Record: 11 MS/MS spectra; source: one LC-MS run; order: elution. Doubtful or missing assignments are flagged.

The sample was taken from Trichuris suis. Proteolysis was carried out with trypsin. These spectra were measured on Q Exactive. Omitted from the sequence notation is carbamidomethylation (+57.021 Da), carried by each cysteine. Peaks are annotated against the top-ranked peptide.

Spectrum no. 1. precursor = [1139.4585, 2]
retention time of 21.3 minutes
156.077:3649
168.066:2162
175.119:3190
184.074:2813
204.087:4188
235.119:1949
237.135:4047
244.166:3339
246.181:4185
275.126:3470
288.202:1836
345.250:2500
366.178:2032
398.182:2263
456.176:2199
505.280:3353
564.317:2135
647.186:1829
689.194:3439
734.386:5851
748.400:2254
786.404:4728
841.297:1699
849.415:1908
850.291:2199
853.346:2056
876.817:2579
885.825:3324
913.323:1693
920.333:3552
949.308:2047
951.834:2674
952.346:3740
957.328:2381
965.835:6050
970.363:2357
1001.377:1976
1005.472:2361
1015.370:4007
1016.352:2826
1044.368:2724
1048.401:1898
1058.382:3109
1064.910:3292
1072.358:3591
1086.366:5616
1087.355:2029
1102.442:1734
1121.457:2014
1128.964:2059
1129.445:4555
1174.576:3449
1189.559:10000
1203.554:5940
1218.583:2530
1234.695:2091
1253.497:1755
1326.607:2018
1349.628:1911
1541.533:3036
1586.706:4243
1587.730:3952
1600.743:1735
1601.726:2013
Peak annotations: none made
Likeliest peptide: none found
Measured neutral mass: 2276.902 Da

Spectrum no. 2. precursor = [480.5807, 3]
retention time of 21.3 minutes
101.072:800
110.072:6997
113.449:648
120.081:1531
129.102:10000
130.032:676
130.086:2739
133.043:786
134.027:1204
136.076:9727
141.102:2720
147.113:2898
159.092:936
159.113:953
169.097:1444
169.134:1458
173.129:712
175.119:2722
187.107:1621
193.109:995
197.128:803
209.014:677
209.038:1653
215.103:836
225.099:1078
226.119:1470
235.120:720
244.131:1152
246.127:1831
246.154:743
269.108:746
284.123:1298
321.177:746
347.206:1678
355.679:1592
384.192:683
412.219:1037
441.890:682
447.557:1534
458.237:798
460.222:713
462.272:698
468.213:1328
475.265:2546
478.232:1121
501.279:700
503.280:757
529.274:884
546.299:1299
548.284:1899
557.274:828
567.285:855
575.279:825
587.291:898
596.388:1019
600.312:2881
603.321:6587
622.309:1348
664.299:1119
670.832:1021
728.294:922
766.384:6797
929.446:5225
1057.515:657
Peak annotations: 175.119 [y1 +R], 246.154 [y2 +A], 347.206 [y3 +T], 475.265 [y4 +Q], 546.299 [y5 +A], 603.321 [y6 +G], 766.384 [y7 +Y], 929.446 [y8 +Y], 529.274 [y9 2+ +K], 622.309 [y11 2+ +AD], 670.832 [y12 2+ +P], 447.557 [y12 3+], 197.128 [b2 +VP], 458.237 [y4-NH3], 169.134 [a2], 284.123 [internal-PAD], 412.219 [internal-PADK], 478.232 [internal-ADKY], 575.279 [internal-PADKY], 101.072 [immonium Q], 136.076 [immonium Y]
Likeliest peptide: VPADKYYGAQTAR
How sure: high, 99%
Molecular formula: C64H98N18O20 | Mass error: -0.1 ppm | Explained intensity: 43% | Measured neutral mass: 1438.720 Da | Order taken from the database: A3-D4

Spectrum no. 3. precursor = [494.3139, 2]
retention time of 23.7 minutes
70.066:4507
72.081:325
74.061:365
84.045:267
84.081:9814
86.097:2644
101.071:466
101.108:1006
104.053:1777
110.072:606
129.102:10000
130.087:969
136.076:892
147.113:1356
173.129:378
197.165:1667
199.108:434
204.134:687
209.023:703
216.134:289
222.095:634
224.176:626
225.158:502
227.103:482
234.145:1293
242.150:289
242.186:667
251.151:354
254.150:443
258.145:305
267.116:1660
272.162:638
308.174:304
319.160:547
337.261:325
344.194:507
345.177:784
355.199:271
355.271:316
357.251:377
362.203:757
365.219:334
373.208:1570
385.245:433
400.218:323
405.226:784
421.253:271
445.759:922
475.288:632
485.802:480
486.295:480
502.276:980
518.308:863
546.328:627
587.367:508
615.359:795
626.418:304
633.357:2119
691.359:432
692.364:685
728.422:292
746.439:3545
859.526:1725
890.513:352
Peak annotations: 147.113 [y1 +K], 234.145 [y2 +S], 362.203 [y3 +Q], 475.288 [y4 +L], 546.328 [y5 +A], 633.357 [y6 +S], 746.439 [y7 +L], 859.526 [y8 +L], 242.186 [b2 +KL], 355.271 [b3 +L], 626.418 [b6 +SAL], 129.102 [y1-H2O], 130.087 [y1-NH3], 216.134 [y2-H2O], 344.194 [y3-H2O], 345.177 [y3-NH3], 308.174 [y6-H2O 2+], 728.422 [y7-H2O], 224.176 [b2-H2O], 225.158 [b2-NH3], 337.261 [b3-H2O], 101.108 [a1], 485.802 [precursor-NH3 2+], 254.150 [internal-LSA-H2O], 272.162 [internal-LSA], 385.245 [internal-LLSA], 400.218 [internal-SALQ], 84.045 [immonium Q-NH3], 84.081 [immonium K-NH3], 86.097 [immonium L/I], 101.071 [immonium Q]
Likeliest peptide: KLLSALQSK
How sure: high, 99%
Molecular formula: C44H82N12O13 | Mass error: +0.8 ppm | Explained intensity: 63% | Measured neutral mass: 986.613 Da | Order taken from the database: none

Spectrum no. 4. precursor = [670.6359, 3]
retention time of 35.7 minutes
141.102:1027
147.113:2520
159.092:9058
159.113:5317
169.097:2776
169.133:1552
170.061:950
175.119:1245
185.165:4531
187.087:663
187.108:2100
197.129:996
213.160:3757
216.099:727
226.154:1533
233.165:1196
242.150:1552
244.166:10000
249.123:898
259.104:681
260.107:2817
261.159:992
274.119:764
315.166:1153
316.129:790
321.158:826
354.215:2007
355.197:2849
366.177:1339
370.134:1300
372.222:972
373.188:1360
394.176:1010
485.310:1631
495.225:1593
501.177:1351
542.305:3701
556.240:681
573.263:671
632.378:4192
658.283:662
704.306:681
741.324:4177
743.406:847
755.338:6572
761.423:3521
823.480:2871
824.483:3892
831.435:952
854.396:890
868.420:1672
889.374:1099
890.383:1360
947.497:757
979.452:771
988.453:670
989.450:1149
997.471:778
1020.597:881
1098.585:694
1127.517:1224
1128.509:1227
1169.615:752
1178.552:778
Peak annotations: 147.113 [y1 +K], 244.166 [y2 +P], 372.222 [y3 +Q], 485.310 [y4 +L], 632.378 [y5 +F], 761.423 [y6 +E], 947.497 [y7 +W], 187.108 [b2 +SV], 315.166 [b3 +Q], 573.263 [b6 +SGN], 704.306 [b7 +M], 226.154 [y2-H2O], 354.215 [y3-H2O], 355.197 [y3-NH3], 743.406 [y6-H2O], 169.097 [b2-H2O], 556.240 [b6-NH3], 159.113 [a2], 216.099 [internal-QS], 233.165 [internal-FL-CO], 242.150 [internal-LQ], 259.104 [internal-SGN], 261.159 [internal-FL], 316.129 [internal-WE], 159.092 [immonium W]
Likeliest peptide: SVQSGNMEDDWEFLQPK
How sure: high, 99%
Molecular formula: C87H128N22O31S | Mass error: +1.1 ppm | Explained intensity: 48% | Protein: Calreticulin (M513_10576, A0A085LUB9) | Measured neutral mass: 2008.886 Da | Order taken from the database: S1-V2, S4-N6, E8-D10
Likely interfering peptide: EVHFFNDVPVPAIPAAGAR (3+, m/z 669.69): 175.119 [y1], 366.177 [b3], 542.305 [y6], 823.480 [y9], 988.453 [b8]

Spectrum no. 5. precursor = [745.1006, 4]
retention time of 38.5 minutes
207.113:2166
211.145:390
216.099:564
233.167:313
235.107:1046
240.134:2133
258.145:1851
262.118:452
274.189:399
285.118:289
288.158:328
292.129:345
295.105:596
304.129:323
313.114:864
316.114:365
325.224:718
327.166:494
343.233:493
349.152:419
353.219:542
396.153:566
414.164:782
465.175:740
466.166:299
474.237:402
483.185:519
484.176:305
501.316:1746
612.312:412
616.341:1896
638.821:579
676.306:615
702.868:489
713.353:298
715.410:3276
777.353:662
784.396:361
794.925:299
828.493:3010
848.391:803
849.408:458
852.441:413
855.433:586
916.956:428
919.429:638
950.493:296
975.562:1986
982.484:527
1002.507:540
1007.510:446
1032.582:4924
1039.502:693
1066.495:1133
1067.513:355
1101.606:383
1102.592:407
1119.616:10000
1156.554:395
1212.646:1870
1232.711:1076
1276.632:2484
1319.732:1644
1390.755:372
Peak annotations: 676.306 [y6], 777.353 [y7 +T], 848.391 [y8 +A], 919.429 [y9 +A], 1066.495 [y10 +F], 1276.632 [y12 +PI], 638.821 [y12 2+], 702.868 [y13 2+ +K], 794.925 [y15 2+ +AL], 852.441 [y16 2+ +D], 916.956 [y17 2+ +E], 982.484 [y18 2+ +M], 1039.502 [y19 2+ +N], 1156.554 [y21 2+ +SF], 849.408 [y23 3+ +SF], 288.158 [y3-NH3], 612.312 [y6-CH4SO], 713.353 [y7-CH4SO], 784.396 [y8-CH4SO], 855.433 [y9-CH4SO], 1007.510 [y19-CH4SO 2+], 313.114 [b3-H2O], 414.164 [b4-H2O]
Likeliest peptide: ESNTSFSFNMEDALKPIFAATSHM[Oxidation]SAK
How sure: high, 99%
Molecular formula: C129H197N33O44S2 | Mass error: +3.3 ppm | Explained intensity: 23% | Measured neutral mass: 2976.373 Da | Order taken from the database: E1-T4, S5-F6, S7-F8, A13-L14, P16-I17, S22-K27
Likely interfering peptide: VASISGFLVDNIVR (2+, m/z 745.42): 258.145 [b3], 274.189 [y2], 501.316 [y4], 616.341 [y5], 715.410 [y6], 828.493 [y7], 975.562 [y8], 1032.582 [y9], 1119.616 [y10], 1319.732 [y12]

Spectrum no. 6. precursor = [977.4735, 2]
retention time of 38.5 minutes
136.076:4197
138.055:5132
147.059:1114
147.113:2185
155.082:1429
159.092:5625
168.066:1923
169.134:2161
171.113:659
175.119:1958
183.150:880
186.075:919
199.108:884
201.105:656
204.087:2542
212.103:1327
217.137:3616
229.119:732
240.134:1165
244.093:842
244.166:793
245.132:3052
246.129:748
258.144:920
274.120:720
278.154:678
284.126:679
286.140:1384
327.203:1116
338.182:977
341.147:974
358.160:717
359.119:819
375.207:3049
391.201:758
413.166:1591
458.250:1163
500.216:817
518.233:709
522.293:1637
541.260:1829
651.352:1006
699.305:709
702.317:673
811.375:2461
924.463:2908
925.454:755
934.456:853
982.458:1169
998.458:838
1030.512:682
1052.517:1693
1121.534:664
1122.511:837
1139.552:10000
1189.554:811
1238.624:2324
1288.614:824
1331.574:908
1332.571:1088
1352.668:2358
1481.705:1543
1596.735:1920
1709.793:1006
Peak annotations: 175.119 [y1 +R], 338.182 [y2 +Y], 651.352 [y5 +EAL], 811.375 [y6 +C], 924.463 [y7 +L], 1052.517 [y8 +Q], 1139.552 [y9 +S], 1238.624 [y10 +V], 1352.668 [y11 +N], 1481.705 [y12 +E], 1596.735 [y13 +D], 1709.793 [y14 +L], 245.132 [b2 +LM], 1121.534 [y9-H2O], 1122.511 [y9-NH3], 699.305 [b6-NH3], 217.137 [a2], 229.119 [internal-LD], 244.093 [internal-EN], 358.160 [internal-LDE], 359.119 [internal-DEN], 136.076 [immonium Y]
Likeliest peptide: LMLDENVSQLCEALYR
How sure: high, 99%
Molecular formula: C83H136N22O28S2 | Mass error: -0.6 ppm | Explained intensity: 45% | Measured neutral mass: 1952.932 Da | Order taken from the database: L1-M2, E12-L14

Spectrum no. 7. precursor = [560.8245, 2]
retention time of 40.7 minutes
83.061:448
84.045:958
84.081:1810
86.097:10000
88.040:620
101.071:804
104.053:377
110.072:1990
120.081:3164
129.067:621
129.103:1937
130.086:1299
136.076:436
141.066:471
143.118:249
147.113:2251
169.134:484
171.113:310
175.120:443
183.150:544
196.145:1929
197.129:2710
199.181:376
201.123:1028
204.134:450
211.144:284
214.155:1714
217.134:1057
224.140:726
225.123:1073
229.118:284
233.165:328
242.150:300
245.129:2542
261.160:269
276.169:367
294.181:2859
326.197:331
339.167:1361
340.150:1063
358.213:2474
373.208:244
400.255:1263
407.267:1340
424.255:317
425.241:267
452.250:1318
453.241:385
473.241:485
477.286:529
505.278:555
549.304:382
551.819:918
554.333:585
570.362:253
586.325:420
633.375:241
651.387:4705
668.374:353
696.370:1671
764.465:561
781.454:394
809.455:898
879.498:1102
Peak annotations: 147.113 [y1 +K], 294.181 [y2 +F], 407.267 [y3 +L], 554.333 [y4 +F], 651.387 [y5 +P], 326.197 [y5 2+], 764.465 [y6 +L], 879.498 [y7 +D], 242.150 [b2 +QL], 129.103 [y1-H2O], 130.086 [y1-NH3], 276.169 [y2-H2O], 224.140 [b2-H2O], 225.123 [b2-NH3], 339.167 [b3-H2O], 340.150 [b3-NH3], 452.250 [b4-H2O], 549.304 [b5-H2O], 696.370 [b6-H2O], 809.455 [b7-H2O], 101.071 [a1], 214.155 [a2], 551.819 [precursor-H2O 2+], 183.150 [internal-LP-CO], 201.123 [internal-LD-CO], 211.144 [internal-LP], 217.134 [internal-PF-CO], 229.118 [internal-LD], 233.165 [internal-FL-CO], 245.129 [internal-PF], 261.160 [internal-FL], 358.213 [internal-LPF], 473.241 [internal-DLPF], 505.278 [internal-PFLF], 84.045 [immonium Q-NH3], 84.081 [immonium K-NH3], 86.097 [immonium L/I], 88.040 [immonium D], 120.081 [immonium F]
Likeliest peptide: QLDLPFLFK
How sure: high, 99%
Molecular formula: C56H85N11O13 | Mass error: +1.4 ppm | Explained intensity: 78% | Protein: Mannose-6-phosphate isomerase (M513_07496, A0A085NE59) | Measured neutral mass: 1119.634 Da | Order taken from the database: Q1-L2

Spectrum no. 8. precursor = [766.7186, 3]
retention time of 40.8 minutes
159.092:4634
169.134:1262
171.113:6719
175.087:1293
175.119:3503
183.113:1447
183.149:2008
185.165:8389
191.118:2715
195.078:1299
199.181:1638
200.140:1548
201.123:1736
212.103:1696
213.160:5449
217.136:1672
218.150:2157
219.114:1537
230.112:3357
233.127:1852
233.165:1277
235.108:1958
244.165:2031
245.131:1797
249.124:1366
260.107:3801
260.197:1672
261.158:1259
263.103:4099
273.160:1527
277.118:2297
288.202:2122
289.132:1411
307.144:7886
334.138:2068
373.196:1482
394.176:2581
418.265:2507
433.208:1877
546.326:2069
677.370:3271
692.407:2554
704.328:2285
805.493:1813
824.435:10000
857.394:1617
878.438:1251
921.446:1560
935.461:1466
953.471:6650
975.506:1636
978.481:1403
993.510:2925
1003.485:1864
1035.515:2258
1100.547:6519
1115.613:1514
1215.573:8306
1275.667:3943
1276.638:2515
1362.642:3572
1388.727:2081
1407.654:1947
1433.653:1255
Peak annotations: 175.119 [y1 +R], 288.202 [y2 +L], 692.407 [y5 +YQI], 805.493 [y6 +L], 1115.613 [y8 +YF], 1275.667 [y9 +C], 1388.727 [y10 +L], 921.446 [y14 2+], 230.112 [b2 +TQ], 212.103 [b2-H2O]
Likeliest peptide: TQNLSNDHLCYFLYQILR
How sure: fairly high, 90%
Molecular formula: C103H156N28O30S | Mass error: +3.3 ppm | Explained intensity: 14% | Measured neutral mass: 2297.134 Da | Order taken from the database: T1-Q2, N3-L4, S5-H8, Y11-F12, Y14-I16

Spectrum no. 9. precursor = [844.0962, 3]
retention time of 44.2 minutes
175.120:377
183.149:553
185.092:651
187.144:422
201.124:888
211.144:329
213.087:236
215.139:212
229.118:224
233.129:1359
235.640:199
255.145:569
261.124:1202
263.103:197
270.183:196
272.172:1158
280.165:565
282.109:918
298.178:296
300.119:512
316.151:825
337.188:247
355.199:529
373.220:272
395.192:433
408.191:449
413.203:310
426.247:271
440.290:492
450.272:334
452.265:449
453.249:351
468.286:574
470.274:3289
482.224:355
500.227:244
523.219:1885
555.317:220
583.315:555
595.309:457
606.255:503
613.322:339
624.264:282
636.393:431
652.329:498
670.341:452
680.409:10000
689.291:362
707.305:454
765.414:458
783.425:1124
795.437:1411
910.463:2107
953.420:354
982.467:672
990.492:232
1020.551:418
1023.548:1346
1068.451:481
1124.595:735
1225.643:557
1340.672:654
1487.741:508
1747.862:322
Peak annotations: 175.120 [y1 +R], 272.172 [y2 +P], 373.220 [y3 +T], 470.274 [y4 +P], 235.640 [y4 2+], 680.409 [y6 +PL], 795.437 [y7 +D], 910.463 [y8 +D], 1023.548 [y9 +L], 1124.595 [y10 +T], 1225.643 [y11 +T], 1340.672 [y12 +D], 1487.741 [y13 +F], 1747.862 [y15 +PY], 201.124 [b2 +SI], 316.151 [b3 +D], 413.203 [b4 +P], 613.322 [b6 +SI], 670.341 [b7 +G], 783.425 [b8 +L], 255.145 [y2-NH3], 452.265 [y4-H2O], 453.249 [y4-NH3], 395.192 [b4-H2O], 482.224 [b5-H2O], 595.309 [b6-H2O], 652.329 [b7-H2O], 765.414 [b8-H2O], 183.149 [internal-LP-CO], 185.092 [internal-PS], 187.144 [internal-TL-CO], 211.144 [internal-LP], 213.087 [internal-DP], 215.139 [internal-TL], 229.118 [internal-ID], 233.129 [internal-PY-CO], 261.124 [internal-PY], 263.103 [internal-FD], 280.165 [internal-PSI-H2O], 282.109 [internal-DPS-H2O], 298.178 [internal-PSI], 300.119 [internal-DPS], 355.199 [internal-PSIG], 408.191 [internal-PYF], 523.219 [internal-PYFD], 624.264 [internal-PYFDT]
Likeliest peptide: SIDPSIGLPYFDTTLDDPLPTPR
How sure: high, 99%
Molecular formula: C115H176N26O38 | Mass error: +1.1 ppm | Explained intensity: 85% | Protein: Tyrosinase copper-binding domain-containing protein (M513_03173, A0A085N949) | Measured neutral mass: 2529.267 Da | Order taken from the database: S1-I2, S5-I6, P9-Y10, P18-L19

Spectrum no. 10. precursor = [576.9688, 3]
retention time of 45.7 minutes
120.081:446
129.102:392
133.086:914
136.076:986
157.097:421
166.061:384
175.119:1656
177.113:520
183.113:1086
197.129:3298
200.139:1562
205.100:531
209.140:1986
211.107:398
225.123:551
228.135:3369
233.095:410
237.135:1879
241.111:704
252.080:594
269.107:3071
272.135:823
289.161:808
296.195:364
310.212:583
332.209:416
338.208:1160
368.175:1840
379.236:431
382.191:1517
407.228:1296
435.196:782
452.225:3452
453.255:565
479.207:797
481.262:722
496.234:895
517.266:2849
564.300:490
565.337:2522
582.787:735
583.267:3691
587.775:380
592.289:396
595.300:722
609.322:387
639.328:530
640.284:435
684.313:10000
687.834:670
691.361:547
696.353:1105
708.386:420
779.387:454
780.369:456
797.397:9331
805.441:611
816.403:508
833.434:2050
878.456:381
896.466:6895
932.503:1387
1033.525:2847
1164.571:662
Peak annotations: 175.119 [y1 +R], 289.161 [y2 +N], 452.225 [y3 +Y], 583.267 [y4 +M], 684.313 [y5 +T], 797.397 [y6 +I], 896.466 [y7 +V], 1033.525 [y8 +H], 517.266 [y8 2+], 1164.571 [y9 +M], 582.787 [y9 2+], 696.353 [y11 2+ +NL], 225.123 [b2 +[Gln->pyro-Glu]-QL], 338.208 [b3 +L], 565.337 [b5 +NL], 833.434 [b7 +MH], 932.503 [b8 +V], 272.135 [y2-NH3], 435.196 [y3-NH3], 779.387 [y6-H2O], 780.369 [y6-NH3], 878.456 [y7-H2O], 687.834 [y11-NH3 2+], 816.403 [b7-NH3], 197.129 [a2], 310.212 [a3], 805.441 [a7], 200.139 [internal-LN-CO], 205.100 [internal-TM-CO], 209.140 [internal-HV-CO], 228.135 [internal-LN], 233.095 [internal-TM], 237.135 [internal-HV], 241.111 [internal-MH-CO], 269.107 [internal-MH], 368.175 [internal-MHV], 382.191 [internal-LMH], 481.262 [internal-LMHV], 496.234 [internal-NLMH], 136.076 [immonium Y]
Likeliest peptide: [Gln->pyro-Glu]-QLLNLMHVITMYNR
How sure: high, 99%
Molecular formula: C77H125N21O20S2 | Mass error: -0.3 ppm | Explained intensity: 86% | Measured neutral mass: 1727.885 Da | Order taken from the database: Q1-L2, N4-L5

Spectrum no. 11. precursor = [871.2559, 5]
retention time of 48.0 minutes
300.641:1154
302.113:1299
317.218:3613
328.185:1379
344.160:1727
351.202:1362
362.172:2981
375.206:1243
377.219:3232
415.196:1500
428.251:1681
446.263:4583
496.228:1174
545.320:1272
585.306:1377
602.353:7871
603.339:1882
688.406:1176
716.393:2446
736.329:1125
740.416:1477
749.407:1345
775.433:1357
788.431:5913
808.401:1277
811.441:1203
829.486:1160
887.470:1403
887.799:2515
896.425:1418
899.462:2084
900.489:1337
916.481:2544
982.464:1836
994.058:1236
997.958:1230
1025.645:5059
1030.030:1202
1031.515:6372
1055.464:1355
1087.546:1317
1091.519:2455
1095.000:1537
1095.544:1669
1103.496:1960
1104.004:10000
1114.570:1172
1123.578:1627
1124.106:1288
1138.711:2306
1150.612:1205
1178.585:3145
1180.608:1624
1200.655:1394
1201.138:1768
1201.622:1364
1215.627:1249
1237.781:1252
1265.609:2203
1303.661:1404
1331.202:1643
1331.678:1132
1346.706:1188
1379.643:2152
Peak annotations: 317.218 [y3 +LGK], 446.263 [y4 +E], 545.320 [y5 +V], 602.353 [y6 +G], 788.431 [y7 +W], 916.481 [y8 +Q], 1031.515 [y9 +D], 1178.585 [y10 +F], 1265.609 [y11 +S], 1379.643 [y12 +N], 1346.706 [y23 2+], 428.251 [y4-H2O], 899.462 [y8-NH3], 1030.030 [y18-H2O 2+], 344.160 [internal-TPY-H2O], 362.172 [internal-TPY], 415.196 [internal-IWD]
Likeliest peptide: VTPYTLGALIAMYEHKIFVQGIIWDINSFDQWGVELGK
How sure: fairly high, 90%
Molecular formula: C206H307N47O55S | Mass error: +0.9 ppm | Explained intensity: 38% | Protein: Glucose-6-phosphate isomerase (M513_06373, A0A085M671) | Measured neutral mass: 4351.243 Da | Order taken from the database: V1-H15, K16-I26, L36-K38